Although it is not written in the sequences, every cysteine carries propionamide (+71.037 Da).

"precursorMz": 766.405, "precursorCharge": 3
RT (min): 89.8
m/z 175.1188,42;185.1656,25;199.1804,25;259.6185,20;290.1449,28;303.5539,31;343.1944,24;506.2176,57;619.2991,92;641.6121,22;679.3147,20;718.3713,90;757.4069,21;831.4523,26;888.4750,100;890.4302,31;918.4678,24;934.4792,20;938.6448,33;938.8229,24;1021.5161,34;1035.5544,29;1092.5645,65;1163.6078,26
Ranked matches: {"AGITTDVSYLLAGFGIVLSEDR": "99%"}
PTMs: none | Molecular formula: C103H165N25O34 | Calculated mass: 2296.1951 Da | Intensity explained: 73% | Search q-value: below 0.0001 | Source protein: Receptor for retinol uptake STRA6 (STRA6, Q0V8E7) | Location: 328-349 | Order not fixed by the main ion series: A1-T4, T5-L10, S19-E20
Peak labels:
y1: 175.1188
y2: 290.1449
b4: 343.1944
y4: 506.2176
y5: 619.2991
y6: 718.3713
y7: 831.4523
y8: 888.4750
b9-H2O: 890.4302
y17-H2O^2: 918.4678
b10: 1021.5161
y9: 1035.5544
y10: 1092.5645
y11: 1163.6078

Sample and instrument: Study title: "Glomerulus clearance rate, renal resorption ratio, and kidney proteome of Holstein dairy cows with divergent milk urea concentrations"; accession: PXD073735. organism=Bos taurus. Sample details: strain: German Holstein; material: kidney cortex and medulla; medium: total mixed ration, 15% crude protein. Digest: trypsin. The measurements were made on Q Exactive HF.